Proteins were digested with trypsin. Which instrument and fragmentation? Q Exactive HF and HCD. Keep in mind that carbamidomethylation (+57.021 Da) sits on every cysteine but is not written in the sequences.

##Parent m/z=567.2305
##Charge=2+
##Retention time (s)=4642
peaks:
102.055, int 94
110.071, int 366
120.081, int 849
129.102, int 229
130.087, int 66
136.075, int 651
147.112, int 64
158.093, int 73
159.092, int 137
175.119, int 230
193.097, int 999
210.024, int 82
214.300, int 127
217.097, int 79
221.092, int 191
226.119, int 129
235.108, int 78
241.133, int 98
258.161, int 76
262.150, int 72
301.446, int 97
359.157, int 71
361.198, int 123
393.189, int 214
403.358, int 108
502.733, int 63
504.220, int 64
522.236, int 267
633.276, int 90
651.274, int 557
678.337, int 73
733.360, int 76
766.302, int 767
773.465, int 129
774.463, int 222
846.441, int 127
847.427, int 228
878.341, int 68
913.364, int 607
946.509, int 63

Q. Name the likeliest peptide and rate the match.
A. GYFDEEMSR (99%)

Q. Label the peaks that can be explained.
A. 102.06 Imm-E | 120.08 Imm-F | 136.08 Imm-Y | 158.09 y1-NH3 | 175.12 y1 | 193.10 a2 | 221.09 b2 | 262.15 y2 | 393.19 y3 | 504.22 y4-H2O | 522.24 y4 | 651.27 y5 | 766.30 y6 | 913.36 y7

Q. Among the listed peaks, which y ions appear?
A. y1, y2, y3, y4, y5, y6 and y7.

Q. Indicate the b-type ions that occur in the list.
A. b2.

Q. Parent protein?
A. Plectin (A0A8D0NHE9), residues 3595 to 3603; number of other genes with the same peptide: 35.